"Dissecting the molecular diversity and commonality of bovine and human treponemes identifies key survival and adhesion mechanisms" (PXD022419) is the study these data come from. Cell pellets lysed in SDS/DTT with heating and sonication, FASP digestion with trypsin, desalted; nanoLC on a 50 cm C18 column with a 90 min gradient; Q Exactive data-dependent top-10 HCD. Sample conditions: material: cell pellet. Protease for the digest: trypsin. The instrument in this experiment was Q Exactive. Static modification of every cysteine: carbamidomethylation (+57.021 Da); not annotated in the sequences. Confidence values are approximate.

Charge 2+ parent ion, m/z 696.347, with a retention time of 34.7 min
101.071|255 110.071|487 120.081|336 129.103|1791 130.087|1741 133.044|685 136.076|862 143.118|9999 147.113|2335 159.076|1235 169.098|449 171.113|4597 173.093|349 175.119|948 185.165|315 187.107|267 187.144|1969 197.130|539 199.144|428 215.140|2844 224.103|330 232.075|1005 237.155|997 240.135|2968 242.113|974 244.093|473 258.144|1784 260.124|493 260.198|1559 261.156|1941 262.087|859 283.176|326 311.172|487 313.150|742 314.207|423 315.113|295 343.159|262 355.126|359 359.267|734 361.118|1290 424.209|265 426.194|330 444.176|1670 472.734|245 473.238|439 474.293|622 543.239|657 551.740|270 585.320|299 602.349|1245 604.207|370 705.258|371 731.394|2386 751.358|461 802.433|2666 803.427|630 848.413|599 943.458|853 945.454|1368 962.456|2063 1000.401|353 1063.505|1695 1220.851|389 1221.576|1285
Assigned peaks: immonium Q (101.071) | y1-H2O (129.103) | y1-NH3 (130.087) | immonium C(cam) (133.044) | a2 (143.118) | y1 (147.113) | int SA (159.076) | int VS-H2O (169.098) | b2 (171.113) | int AT (173.093) | int VS (187.107) | int CA (232.075) | b3-H2O (240.135) | int SAT-H2O (242.113) | int QD (244.093) | b3 (258.144) | int SAT (260.124) | y2 (260.198) | int TC (262.087) | b4-H2O (311.172) | int QDV (343.159) | y3 (359.267) | int CAE (361.118) | int AEQD (444.176) | y8-H2O 2+ (472.734) | y4 (474.293) | y5-NH3 (585.320) | y5 (602.349) | y6 (731.394) | y7 (802.433) | y8 (962.456) | y9 (1063.505) | y11 (1221.576)
Proposed sequence: AVSATCAEQDVIK
ID confidence: 0.99
Runners-up: none close
Modified residues: only the fixed ones
Calculated mass: 1390.6762 Da
Share of listed intensity explained: 70%
Bond coverage: 11 of 12